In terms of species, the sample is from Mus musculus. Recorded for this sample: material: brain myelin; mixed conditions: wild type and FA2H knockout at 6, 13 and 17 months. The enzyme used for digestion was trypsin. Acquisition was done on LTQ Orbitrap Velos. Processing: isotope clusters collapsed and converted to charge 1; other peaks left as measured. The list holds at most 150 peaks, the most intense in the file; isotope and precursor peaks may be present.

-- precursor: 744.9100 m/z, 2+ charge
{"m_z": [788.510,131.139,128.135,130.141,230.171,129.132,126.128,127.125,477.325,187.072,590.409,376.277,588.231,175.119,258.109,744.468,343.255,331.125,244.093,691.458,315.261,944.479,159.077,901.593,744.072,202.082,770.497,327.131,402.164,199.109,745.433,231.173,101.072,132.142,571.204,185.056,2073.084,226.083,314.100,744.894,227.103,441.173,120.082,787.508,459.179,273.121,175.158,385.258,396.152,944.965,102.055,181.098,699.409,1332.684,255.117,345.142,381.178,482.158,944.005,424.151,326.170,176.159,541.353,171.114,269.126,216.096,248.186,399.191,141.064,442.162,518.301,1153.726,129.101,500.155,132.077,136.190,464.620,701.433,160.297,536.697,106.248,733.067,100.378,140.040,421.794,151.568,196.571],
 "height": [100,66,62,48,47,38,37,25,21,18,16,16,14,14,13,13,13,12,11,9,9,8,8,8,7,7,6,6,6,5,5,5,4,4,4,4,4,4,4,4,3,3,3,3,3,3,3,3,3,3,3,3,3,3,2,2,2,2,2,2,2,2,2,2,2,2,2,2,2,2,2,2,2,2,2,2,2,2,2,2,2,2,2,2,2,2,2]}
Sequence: DAASNEIPTLTK[TMT6plex] (secure, 99%)
Modified residues: a TMT 6/10/11-plex tag on K12
Precursor error: +1.4 ppm
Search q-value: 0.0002
Species: Mus musculus
Order not shown by the fragments: D1-A2, N5-E6
Marked peaks: 102.055 -> immonium E | 126.128 -> reporter | 127.125 -> reporter | 128.135 -> reporter | 129.132 -> reporter | 130.141 -> reporter | 131.139 -> reporter | 132.142 -> reporter 13C | 159.077 -> a2 | 171.114 -> internal-PT-CO | 181.098 -> internal-PT-H2O | 187.072 -> b2 | 199.109 -> internal-PT | 202.082 -> internal-SN | 226.083 -> internal-NE-H2O | 230.171 -> tag ion | 231.173 -> tag ion 13C | 244.093 -> internal-NE | 258.109 -> b3 | 273.121 -> internal-ASN | 327.131 -> b4-H2O | 331.125 -> internal-SNE | 345.142 -> b4 | 376.277 -> y1 | 402.164 -> internal-ASNE | 441.173 -> b5-H2O | 442.162 -> b5-NH3 | 477.325 -> y2 | 571.204 -> b6-NH3 | 588.231 -> b6 | 590.409 -> y3 | 691.458 -> y4 | 770.497 -> y5-H2O | 788.510 -> y5 | 901.593 -> y6